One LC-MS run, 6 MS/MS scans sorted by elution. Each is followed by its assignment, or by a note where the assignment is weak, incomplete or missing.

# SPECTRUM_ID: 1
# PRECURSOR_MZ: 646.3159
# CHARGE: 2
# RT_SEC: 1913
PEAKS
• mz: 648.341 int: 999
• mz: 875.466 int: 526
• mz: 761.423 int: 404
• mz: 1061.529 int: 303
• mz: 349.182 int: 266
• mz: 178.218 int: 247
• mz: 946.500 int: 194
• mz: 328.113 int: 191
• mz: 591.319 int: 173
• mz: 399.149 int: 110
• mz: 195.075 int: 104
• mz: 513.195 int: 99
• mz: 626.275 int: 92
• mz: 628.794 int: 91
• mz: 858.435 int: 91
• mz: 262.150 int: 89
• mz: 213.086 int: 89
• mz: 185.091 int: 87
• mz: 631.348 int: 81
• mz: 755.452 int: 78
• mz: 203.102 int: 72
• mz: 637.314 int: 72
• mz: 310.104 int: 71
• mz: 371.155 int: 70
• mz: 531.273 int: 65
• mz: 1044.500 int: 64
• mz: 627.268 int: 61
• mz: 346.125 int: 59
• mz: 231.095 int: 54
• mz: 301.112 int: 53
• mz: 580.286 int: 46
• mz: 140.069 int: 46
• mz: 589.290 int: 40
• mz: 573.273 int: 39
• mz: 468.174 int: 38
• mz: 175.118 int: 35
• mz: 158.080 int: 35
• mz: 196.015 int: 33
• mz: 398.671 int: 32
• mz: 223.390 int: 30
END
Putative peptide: ETDANLGK[+114.0429]SSR
Assignment confidence: 99%
Protein match: Vesicle transport through interaction with t-SNAREs homolog 1A (VTI1A, Q96AJ9) | Protein's organism: Homo sapiens
Identified fragments: y1 175.12 | a2 203.10 | b2-H2O 213.09 | b2 231.10 | y2 262.15 | int DAN 301.11 | b3-H2O 328.11 | b3 346.13 | y3 349.18 | b4-H2O 399.15 | b5-H2O 513.20 | y9²⁺ 531.27 | y10-NH3²⁺ 573.27 | y4 591.32 | b6-H2O 626.28 | p-H2O²⁺ 637.31 | y5 648.34 | y6 761.42 | y7-NH3 858.44 | y7 875.47 | y8 946.50 | y9-NH3 1044.50 | y9 1061.53

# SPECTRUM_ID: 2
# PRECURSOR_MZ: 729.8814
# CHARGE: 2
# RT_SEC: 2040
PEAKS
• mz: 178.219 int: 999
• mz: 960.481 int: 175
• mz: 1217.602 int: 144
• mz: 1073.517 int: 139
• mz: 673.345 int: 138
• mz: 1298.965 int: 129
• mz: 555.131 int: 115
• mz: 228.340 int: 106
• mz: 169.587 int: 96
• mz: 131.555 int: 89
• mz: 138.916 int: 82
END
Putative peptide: IQEKK[+114.0429]DEDIAR
Assignment confidence: 80%
Close rivals: IQEK[+114.0429]KDEDIAR (5%)
Positional isomers that this scan does not fully resolve.
Protein match: Coiled-coil domain-containing protein 50 (CCDC50, Q8IVM0) | Protein's organism: Homo sapiens
Identified fragments (first sequence): y10²⁺ 673.35 | y7 960.48 | y9 1217.60

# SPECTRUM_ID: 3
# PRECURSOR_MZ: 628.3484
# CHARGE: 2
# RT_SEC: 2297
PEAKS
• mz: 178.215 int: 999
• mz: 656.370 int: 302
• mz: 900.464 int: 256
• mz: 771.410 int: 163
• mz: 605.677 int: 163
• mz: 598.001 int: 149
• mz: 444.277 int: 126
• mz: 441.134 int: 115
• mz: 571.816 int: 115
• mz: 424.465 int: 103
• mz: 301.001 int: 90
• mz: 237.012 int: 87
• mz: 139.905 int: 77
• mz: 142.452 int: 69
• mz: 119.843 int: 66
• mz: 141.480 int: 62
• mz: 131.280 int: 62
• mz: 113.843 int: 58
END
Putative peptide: LK[+114.0429]ETPEPVTK
Assignment confidence: 90%
Protein match: Uncharacterized protein C3orf38 (C3orf38, Q5JPI3) | Protein's organism: Homo sapiens
Identified fragments: y4 444.28 | y9²⁺ 571.82 | y7 771.41 | y8 900.46

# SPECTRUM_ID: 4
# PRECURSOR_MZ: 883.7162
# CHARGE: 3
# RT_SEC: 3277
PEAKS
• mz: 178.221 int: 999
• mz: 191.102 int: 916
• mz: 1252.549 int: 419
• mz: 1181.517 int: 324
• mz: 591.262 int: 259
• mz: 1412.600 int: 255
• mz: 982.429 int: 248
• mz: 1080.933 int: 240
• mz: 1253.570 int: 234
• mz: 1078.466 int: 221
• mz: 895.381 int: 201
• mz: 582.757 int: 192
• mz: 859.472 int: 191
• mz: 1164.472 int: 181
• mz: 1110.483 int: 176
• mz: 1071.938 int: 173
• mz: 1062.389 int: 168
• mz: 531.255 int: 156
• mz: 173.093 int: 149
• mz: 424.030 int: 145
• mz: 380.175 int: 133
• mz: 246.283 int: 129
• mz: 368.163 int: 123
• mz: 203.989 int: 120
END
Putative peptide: SSGGK[+114.0429]GGSYSQAAC[+57.0215]SDSAQGSDVSLTA
Assignment confidence: 90%
Protein match: HLA class I histocompatibility antigen, B alpha chain (HLA-B, P01889) | Protein's organism: Homo sapiens
Identified fragments: y2-H2O 173.09 | y2 191.10 | b5 531.26 | b12-NH3²⁺ 582.76 | b12²⁺ 591.26 | b9 895.38 | b10 982.43 | b11 1110.48 | b12-NH3 1164.47 | b12 1181.52 | b13 1252.55 | b14 1412.60

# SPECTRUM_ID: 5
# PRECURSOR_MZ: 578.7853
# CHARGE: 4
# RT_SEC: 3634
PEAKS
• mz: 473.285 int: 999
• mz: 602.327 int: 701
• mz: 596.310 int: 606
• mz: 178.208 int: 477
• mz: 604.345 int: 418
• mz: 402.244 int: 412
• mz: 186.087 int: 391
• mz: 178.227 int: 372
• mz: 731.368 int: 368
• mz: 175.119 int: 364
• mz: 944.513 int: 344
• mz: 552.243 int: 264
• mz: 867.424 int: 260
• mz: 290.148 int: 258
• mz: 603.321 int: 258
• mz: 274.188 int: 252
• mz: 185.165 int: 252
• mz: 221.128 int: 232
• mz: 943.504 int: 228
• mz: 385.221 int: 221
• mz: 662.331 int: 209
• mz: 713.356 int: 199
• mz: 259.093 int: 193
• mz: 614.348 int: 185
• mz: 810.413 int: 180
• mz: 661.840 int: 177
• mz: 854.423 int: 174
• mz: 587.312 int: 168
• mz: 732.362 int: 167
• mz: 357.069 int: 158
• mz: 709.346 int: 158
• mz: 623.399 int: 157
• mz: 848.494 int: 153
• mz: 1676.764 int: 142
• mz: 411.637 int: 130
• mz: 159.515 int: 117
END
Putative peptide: KTFNIK[+114.0429]NDFTEEEEAQVR
Assignment confidence: 85%
Close rivals: K[+114.0429]TFNIKNDFTEEEEAQVR (5%)
Positional isomers that this scan does not fully resolve.
Protein match: S-phase kinase-associated protein 1 (SKP1, P63208) | Protein's organism: Homo sapiens
Identified fragments (first sequence): y1 175.12 | int EE 259.09 | y2 274.19 | y3-NH3 385.22 | y3 402.24 | y4 473.29 | b5-NH3 587.31 | y5 602.33 | b5 604.35 | b10²⁺ 662.33 | y6-H2O 713.36 | y6 731.37 | b7-NH3 943.50

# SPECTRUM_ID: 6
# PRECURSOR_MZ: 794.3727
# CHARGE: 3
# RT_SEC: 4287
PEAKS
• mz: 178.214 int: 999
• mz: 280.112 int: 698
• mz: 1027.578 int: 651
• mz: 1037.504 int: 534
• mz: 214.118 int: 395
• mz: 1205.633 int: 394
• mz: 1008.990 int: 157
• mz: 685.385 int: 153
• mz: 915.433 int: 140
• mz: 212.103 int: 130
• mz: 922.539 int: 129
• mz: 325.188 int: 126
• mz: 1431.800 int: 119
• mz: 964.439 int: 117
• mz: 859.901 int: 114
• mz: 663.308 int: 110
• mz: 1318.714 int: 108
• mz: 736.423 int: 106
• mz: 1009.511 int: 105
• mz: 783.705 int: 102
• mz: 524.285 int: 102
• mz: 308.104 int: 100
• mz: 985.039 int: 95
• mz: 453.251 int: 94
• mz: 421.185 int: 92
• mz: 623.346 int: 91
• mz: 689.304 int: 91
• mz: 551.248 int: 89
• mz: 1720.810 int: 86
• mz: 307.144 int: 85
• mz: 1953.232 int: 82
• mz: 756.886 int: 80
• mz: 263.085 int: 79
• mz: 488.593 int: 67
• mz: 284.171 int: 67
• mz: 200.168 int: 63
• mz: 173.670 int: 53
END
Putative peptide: C[+57.0215]FGGLQK[+114.0429]VFEHDSVELNC[+57.0215]K
Assignment confidence: 90%
Protein match: S-formylglutathione hydrolase (ESD, P10768) | Protein's organism: Homo sapiens
Identified fragments: a2 280.11 | y2 307.14 | b2 308.10 | y3 421.19 | y9²⁺ 551.25 | y5 663.31 | y11²⁺ 689.30 | b14²⁺ 859.90 | b15-H2O²⁺ 915.43 | y8 964.44 | y16²⁺ 1008.99 | y17²⁺ 1037.50

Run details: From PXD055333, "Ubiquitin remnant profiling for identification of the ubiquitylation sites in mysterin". The biological material was derived from Homo sapiens. Proteins were subjected to digestion with trypsin. The spectra come from Orbitrap Fusion Lumos, and fragmentation was by HCD.